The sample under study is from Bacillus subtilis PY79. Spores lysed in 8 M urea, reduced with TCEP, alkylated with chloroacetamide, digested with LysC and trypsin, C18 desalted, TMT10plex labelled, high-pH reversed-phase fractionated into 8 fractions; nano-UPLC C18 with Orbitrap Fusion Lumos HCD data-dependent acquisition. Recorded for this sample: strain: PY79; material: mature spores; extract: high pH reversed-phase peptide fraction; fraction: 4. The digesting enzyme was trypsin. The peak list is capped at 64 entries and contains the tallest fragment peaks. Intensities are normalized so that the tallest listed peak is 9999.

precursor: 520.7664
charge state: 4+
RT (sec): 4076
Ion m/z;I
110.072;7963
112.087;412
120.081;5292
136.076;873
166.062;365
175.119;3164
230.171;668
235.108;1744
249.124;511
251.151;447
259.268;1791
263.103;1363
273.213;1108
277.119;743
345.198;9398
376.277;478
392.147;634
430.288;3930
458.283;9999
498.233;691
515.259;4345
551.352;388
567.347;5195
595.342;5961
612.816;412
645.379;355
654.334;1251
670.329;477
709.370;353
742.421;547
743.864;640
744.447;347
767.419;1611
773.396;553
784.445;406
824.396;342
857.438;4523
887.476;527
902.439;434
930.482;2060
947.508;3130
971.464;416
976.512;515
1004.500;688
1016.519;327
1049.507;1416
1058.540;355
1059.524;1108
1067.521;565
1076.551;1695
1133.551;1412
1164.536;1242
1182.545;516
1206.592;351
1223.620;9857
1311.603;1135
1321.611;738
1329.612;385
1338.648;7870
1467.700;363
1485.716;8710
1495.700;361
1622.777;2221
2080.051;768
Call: (tmt)-DIHFDFEYLRPQDR [99%]
Modified residues: a TMT 6/10/11-plex tag on the N-terminus; Formula: C92[13C]4H139N24[15N]O27; Precursor error: -0.6 ppm; Share of listed intensity explained: 88%; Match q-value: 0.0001; Residues whose order the peaks leave open: L9-R10, P11-D13
Matched peaks:
110.072: imm(H)
112.087: imm(R-NH3)
120.081: imm(F)
136.076: imm(Y)
175.119: y1
230.171: intact tag
235.108: internal FD-CO
249.124: internal FE-CO
251.151: internal IH
263.103: internal FD
277.119: internal FE
345.198: b1
392.147: internal DFE
430.288: a2
458.283: b2
498.233: y4-NH3
515.259: y4
567.347: a3
595.342: b3
654.334: y5-NH3
767.419: y6-NH3
784.445: y6
857.438: b5
930.482: y7-NH3
947.508: y7
976.512: a6
1004.500: b6
1058.540: y8-H2O
1059.524: y8-NH3
1076.551: y8
1133.551: b7
1206.592: y9-NH3
1223.620: y9
1321.611: y10-NH3
1338.648: y10
1467.700: y11-H2O
1485.716: y11
1622.777: y12
2080.051: prec